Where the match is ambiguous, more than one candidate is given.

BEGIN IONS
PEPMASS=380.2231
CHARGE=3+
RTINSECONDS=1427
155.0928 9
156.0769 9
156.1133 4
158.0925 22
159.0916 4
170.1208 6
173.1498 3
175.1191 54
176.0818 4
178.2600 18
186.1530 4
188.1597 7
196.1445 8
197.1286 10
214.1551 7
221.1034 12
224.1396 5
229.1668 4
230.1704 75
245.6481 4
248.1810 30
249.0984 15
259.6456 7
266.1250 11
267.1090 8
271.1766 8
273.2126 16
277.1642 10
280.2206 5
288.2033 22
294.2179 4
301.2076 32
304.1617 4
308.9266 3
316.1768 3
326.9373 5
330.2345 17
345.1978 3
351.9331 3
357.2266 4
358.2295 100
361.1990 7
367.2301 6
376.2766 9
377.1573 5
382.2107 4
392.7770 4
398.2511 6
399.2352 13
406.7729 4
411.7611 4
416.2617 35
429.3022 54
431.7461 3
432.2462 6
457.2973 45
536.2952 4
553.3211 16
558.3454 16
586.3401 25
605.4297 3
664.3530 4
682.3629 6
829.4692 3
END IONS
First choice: (+229.16)-AGVEHQLR
Reliability: 99%
Modifications: a TMT 6/10/11-plex tag on the N-terminus; Monoisotopic mass: 1137.6457 Da; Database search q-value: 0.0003; Observed mass: 1137.647 Da; Order taken from the database: none
Annotated peaks: [(158.0925, "y1-NH3"), (175.1191, "y1"), (230.1704, "whole tag"), (249.0984, "EH-H2O internal"), (266.1250, "HQ internal"), (267.1090, "EH internal"), (271.1766, "y2-NH3"), (273.2126, "a1"), (277.1642, "y4²⁺"), (288.2033, "y2"), (301.2076, "b1"), (330.2345, "a2"), (358.2295, "b2"), (382.2107, "y6-H2O²⁺"), (398.2511, "y3-H2O"), (399.2352, "y3-NH3"), (416.2617, "y3"), (429.3022, "a3"), (457.2973, "b3"), (536.2952, "y4-NH3"), (553.3211, "y4"), (558.3454, "a4"), (586.3401, "b4"), (664.3530, "y5-H2O"), (682.3629, "y5")]

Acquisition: Organism of origin: Cricetulus griseus. RIPA lysis, DTT/iodoacetamide, SP3 cleanup, on-bead trypsin digestion, TMT10plex labelling, pooling, basic reversed-phase fractionation into 24 fractions; nanoLC C18 90 min gradient, Orbitrap Fusion Lumos, data-dependent top-15 HCD MS2. Recorded for this sample: tmt channels: CHO-K1-IgG cells, CHL-YN-IgG cells, lung tissue (triplicates); fraction: 12. For digestion, trypsin was used. Data were collected with HCD fragmentation on Orbitrap Fusion Lumos.